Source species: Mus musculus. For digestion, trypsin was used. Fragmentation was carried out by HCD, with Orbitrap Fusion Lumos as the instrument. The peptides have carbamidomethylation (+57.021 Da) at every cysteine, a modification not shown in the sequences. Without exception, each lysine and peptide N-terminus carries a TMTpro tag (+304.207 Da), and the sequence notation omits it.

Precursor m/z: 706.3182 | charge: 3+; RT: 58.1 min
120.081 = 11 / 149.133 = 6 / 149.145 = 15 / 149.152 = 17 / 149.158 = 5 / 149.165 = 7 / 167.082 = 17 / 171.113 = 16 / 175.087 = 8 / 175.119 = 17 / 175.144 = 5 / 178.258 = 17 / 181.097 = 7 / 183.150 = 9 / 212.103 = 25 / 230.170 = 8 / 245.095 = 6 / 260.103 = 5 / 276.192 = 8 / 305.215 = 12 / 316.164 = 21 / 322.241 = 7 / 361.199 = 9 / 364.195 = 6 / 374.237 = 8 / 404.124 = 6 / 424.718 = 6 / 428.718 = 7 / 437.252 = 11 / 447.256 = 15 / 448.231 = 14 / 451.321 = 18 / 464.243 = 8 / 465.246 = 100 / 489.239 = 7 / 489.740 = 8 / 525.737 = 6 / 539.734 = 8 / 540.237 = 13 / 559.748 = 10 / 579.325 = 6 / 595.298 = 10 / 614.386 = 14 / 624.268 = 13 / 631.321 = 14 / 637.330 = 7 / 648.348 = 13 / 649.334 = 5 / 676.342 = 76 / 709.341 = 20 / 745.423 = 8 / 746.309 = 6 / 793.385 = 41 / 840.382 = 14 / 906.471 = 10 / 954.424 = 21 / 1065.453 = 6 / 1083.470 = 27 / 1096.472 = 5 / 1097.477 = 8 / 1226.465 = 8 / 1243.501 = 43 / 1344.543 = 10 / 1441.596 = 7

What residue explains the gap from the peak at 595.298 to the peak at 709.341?
Observed 114.043, residue mass 114.043, matched to asparagine (N).

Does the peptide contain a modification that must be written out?
No.

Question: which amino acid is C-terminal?
Arginine, i.e. R.

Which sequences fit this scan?
CPNPTCENMNFSWR 99%

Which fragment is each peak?
120.081 = F immonium | 175.119 = y1 | 212.103 = int. PN | 305.215 = intact tag | 361.199 = y2 | 404.124 = int. CEN | 437.252 = a1 | 448.231 = y3 | 465.246 = b1 | 595.298 = y4 | 648.348 = a3 | 676.342 = b3 | 709.341 = y5 | 840.382 = y6 | 954.424 = y7 | 1065.453 = y8-18 | 1083.470 = y8 | 1226.465 = y9-17 | 1243.501 = y9 | 1344.543 = y10 | 1441.596 = y11

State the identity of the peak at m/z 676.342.
The signal at m/z 676.342 is annotated b3: the first 3 residues (CPN), charge 1+.

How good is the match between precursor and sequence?
Calculated m/z 706.3156 implies an error of +3.7 ppm.

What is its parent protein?
RNA-binding protein FUS (Fus, P56959), residues 421 to 434 (shared; other genes: 2).

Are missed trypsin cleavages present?
No.